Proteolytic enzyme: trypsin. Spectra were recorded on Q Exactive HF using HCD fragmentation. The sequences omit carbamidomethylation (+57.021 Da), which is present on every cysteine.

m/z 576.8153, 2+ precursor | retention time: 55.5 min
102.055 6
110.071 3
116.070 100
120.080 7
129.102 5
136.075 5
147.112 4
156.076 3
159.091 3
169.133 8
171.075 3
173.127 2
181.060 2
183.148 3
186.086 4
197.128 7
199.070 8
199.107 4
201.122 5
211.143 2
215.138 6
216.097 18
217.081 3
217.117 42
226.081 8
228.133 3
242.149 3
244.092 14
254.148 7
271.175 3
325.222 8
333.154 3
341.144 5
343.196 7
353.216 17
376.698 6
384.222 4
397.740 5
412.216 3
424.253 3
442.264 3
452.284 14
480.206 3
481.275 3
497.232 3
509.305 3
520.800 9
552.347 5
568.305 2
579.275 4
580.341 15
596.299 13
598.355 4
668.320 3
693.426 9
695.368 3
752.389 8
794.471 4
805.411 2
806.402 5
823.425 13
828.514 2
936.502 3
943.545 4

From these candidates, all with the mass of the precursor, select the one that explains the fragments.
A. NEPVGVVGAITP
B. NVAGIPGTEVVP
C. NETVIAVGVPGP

Option A, NEPVGVVGAITP.

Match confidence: firm, 99%
Fragment assignments:
| m/z | ion |
|---|---|
| 102.055 | E immonium |
| 116.070 | y1 |
| 169.133 | internal PV-28 |
| 197.128 | internal PV |
| 199.107 | y2-18 |
| 215.138 | internal IT |
| 216.097 | a2 |
| 217.117 | y2 |
| 226.081 | b2-18 |
| 228.133 | internal VGA |
| 242.149 | internal GAI |
| 244.092 | b2 |
| 254.148 | internal PVG |
| 341.144 | b3 |
| 343.196 | internal GAIT |
| 353.216 | internal PVGV |
| 452.284 | internal PVGVV |
| 480.206 | b5-17 |
| 497.232 | b5 |
| 509.305 | internal PVGVVG |
| 568.305 | precursor-17^2+ |
| 579.275 | b6-17 |
| 596.299 | b6 |
| 695.368 | b7 |
| 752.389 | b8 |
| 794.471 | y9-18 |
| 805.411 | b9-18 |
| 806.402 | b9-17 |
| 823.425 | b9 |
| 936.502 | b10 |